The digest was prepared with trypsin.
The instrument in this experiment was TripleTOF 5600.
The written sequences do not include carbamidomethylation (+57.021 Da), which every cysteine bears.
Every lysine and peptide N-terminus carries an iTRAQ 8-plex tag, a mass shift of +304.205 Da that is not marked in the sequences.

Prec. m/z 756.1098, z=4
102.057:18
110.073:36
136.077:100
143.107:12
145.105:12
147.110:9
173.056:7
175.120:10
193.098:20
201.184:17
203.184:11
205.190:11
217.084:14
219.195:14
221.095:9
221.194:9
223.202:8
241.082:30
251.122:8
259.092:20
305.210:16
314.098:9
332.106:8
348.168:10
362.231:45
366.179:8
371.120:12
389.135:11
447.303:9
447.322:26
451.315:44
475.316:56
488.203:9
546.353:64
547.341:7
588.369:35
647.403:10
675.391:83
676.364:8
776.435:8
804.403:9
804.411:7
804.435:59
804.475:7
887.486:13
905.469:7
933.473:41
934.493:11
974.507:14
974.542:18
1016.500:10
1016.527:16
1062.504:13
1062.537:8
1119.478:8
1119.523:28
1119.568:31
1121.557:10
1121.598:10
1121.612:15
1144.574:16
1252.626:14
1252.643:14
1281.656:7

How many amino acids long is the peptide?
It has 22 residues.

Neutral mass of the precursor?
3020.410 Da, obtained as 4 × (m/z − 1.00728).

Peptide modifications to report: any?
No, none to report.

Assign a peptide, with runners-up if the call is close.
GLAEEEEGYGDTDVMFSGNQHK
How sure: almost certain

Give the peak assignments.
mz,ion
110.07,H immonium
136.08,Y immonium
173.06,int(GD)
241.08,int(EE-H2O)
259.09,int(EE)
305.21,tag ion
314.10,int(DTD-H2O)
332.11,int(DTD)
362.23,b1
447.32,a2
451.32,y1
475.32,b2
546.35,b3
588.37,y2
647.40,a4
675.39,b4
676.36,y9++
804.44,b5
887.49,y5
933.47,b6
974.54,y6
1062.54,b7
1119.57,b8
1121.60,y7
1252.64,y8